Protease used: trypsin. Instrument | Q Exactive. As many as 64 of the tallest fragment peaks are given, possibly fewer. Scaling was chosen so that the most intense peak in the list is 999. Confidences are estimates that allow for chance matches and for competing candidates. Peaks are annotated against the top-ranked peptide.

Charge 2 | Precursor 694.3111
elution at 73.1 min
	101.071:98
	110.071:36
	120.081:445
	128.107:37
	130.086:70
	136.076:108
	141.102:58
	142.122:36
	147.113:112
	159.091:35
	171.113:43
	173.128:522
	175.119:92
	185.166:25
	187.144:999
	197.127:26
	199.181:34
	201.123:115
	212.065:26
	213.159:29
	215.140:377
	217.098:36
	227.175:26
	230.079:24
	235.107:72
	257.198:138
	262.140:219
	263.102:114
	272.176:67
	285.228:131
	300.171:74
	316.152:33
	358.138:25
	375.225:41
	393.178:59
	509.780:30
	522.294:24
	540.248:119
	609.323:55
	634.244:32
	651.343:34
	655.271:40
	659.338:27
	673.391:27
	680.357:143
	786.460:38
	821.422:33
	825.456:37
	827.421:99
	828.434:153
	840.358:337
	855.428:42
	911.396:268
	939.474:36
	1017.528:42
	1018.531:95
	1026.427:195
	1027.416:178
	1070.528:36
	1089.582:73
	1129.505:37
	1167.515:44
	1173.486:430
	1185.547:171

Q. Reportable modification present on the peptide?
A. No modification to report.

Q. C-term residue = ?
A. K, that is, lysine.

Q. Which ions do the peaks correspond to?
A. {"y1": 147.11, "y2": 262.14, "y3": 393.18, "y4": 540.25, "y5": 655.27, "y7": 840.36, "y8": 911.40, "y9": 1026.43, "y10": 1173.49, "b2": 215.14, "y1-NH3": 130.09, "b2-H2O": 197.13, "a2": 187.14, "internal FD-CO": 235.11, "internal FD": 263.10, "Q immonium": 101.07, "F immonium": 120.08}

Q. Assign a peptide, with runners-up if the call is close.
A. TLFDAGQDFMDK, probability 99%

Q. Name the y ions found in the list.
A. y1, y2, y3, y4, y5, y7, y8, y9 and y10.

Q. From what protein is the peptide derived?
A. Dynein axonemal heavy chain 7 (Dhc36C, A0A6H2EJG3), residues 757 to 768.

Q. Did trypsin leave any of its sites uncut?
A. Missed sites: 0.

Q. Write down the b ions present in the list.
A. b2.